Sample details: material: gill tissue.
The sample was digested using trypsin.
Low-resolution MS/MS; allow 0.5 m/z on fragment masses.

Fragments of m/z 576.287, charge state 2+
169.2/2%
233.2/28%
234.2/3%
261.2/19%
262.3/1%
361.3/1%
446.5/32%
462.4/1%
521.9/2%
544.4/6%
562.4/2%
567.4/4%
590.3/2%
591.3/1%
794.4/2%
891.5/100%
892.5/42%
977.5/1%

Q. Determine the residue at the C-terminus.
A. Arginine (R)

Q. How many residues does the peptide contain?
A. 9 residues.

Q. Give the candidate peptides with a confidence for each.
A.
1. M(ox)IPGFQTWR - very strong

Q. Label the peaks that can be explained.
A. y2 +WR = 361.3, y3 +T = 462.4, y7 = 891.5, y7 2+ = 446.5, b2 +M(ox)I = 261.2, b5 +PGF = 562.4, b8 +QTW = 977.5, b5-H2O = 544.4, a2 = 233.2, precursor-H2O 2+ = 567.4, y7 13C = 892.5